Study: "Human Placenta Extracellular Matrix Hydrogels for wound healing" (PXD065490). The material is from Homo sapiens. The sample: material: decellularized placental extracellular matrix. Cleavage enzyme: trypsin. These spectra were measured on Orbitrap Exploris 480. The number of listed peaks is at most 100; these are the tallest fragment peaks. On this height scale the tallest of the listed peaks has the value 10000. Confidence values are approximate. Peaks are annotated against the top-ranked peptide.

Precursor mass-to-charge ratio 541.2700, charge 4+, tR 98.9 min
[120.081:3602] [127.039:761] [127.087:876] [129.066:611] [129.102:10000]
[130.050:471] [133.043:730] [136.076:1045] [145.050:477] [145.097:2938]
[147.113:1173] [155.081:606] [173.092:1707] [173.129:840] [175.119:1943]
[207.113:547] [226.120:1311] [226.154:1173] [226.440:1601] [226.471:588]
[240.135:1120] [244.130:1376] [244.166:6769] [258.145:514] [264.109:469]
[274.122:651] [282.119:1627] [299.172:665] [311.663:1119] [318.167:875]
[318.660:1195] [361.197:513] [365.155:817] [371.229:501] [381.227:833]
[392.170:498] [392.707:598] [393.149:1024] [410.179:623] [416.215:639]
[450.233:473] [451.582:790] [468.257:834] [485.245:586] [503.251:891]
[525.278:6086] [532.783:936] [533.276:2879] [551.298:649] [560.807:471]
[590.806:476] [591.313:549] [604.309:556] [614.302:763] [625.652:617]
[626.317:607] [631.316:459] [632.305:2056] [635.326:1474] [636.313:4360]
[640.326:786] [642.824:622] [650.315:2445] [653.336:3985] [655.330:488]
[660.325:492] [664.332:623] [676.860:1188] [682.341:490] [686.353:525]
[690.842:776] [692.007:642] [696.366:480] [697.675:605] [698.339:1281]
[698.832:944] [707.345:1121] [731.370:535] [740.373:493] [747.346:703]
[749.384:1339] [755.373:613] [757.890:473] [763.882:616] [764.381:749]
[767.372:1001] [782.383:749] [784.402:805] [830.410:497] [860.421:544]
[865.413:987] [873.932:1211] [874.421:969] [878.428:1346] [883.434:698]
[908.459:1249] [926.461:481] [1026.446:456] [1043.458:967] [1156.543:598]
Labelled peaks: 147.113 y_1 +K; 244.166 y_2 +P; 381.227 y_3 +H; 468.257 y_4 +S; 525.278 y_5 +G; 653.336 y_6 +Q; 782.383 y_7 +E; 883.434 y_8 +T; 1043.458 y_9 +C[Carbamidomethyl]; 1156.543 y_10 +L; 642.824 y_11++ +K; 707.345 y_12++ +E; 830.410 y_14++ +FV; 873.932 y_15++ +S; 625.652 y_16+++ +K; 697.675 y_18+++ +TD; 173.092 b_2 +AT; 416.215 b_4 +DK; 503.251 b_5 +S; 650.315 b_6 +F; 749.384 b_7 +V; 878.428 b_8 +E; 640.326 b_11++ +KLC[Carbamidomethyl]; 690.842 b_12++ +T; 755.373 b_13++ +E; 129.102 y_1-H2O; 226.154 y_2-H2O; 226.120 y_4-NH3++; 635.326 y_6-H2O; 636.313 y_6-NH3; 318.167 y_6-H2O++; 318.660 y_6-NH3++; 764.381 y_7-H2O; 865.413 y_8-H2O; 1026.446 y_9-NH3; 698.339 y_12-H2O++; 698.832 y_12-NH3++; 155.081 b_2-H2O; 485.245 b_5-H2O; 632.305 b_6-H2O; 731.370 b_7-H2O; 860.421 b_8-H2O; 551.298 b_10-H2O++; 631.316 b_11-H2O++; 682.341 b_12-NH3++; 145.097 a_2; 240.135 int(EK-H2O); 244.130 int(DK); 258.145 int(EK); 264.109 int(GSH-H2O); 274.122 int(LC[Carbamidomethyl]); 282.119 int(GSH); 371.229 int(EKL); 410.179 int(QGSH); 120.081 imm F; 133.043 imm C(cam)
Match: ATDKSFVEKLC[Carbamidomethyl]TEQGSHPK
How sure: high
Other candidates: none close
Mods: carbamidomethylation on C11 | Elemental formula: C92H148N26O32S | Calculated monoisotopic mass: 2161.0474 Da | Precursor error: +1.6 ppm | Explained intensity: 70% | Cleavages seen: 18 of 18 | Taxon: Homo sapiens | Neutral mass: 2161.051 Da | Residues the ladder does not order: none